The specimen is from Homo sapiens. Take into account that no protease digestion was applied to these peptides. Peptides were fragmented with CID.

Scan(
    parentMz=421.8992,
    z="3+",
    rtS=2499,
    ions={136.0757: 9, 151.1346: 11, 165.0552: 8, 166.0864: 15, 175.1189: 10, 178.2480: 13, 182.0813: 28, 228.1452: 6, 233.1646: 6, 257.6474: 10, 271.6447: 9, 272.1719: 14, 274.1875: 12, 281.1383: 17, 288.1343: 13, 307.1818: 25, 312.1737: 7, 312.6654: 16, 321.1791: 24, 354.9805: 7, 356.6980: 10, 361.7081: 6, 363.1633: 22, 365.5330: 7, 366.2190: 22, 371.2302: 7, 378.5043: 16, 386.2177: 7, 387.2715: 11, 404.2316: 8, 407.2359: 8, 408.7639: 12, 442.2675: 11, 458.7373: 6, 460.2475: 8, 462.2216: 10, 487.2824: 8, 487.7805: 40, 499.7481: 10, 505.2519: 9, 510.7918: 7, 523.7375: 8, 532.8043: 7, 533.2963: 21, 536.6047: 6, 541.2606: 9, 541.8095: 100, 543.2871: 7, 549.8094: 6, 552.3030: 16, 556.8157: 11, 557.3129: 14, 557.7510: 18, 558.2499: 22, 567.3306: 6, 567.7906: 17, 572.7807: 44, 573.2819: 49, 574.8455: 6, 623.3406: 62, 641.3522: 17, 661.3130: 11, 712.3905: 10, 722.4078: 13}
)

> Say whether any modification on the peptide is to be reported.
Nope.

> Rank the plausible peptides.
ARWQVAKELY, 99%

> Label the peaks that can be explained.
182.0813 -> y1, 552.3030 -> y4, 623.3406 -> y5, 312.1737 -> y5++, 722.4078 -> y6, 361.7081 -> y6++, 228.1452 -> b2, 271.6447 -> b4++, 641.3522 -> b5, 321.1791 -> b5++, 712.3905 -> b6, 356.6980 -> b6++, 541.8095 -> b9++, 312.6654 -> b5-NH3++, 532.8043 -> b9-H2O++, 533.2963 -> b9-NH3++, 371.2302 -> internal-KEL, 442.2675 -> internal-AKEL, 136.0757 -> immonium Y

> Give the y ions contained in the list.
y1, y4, y5 and y6.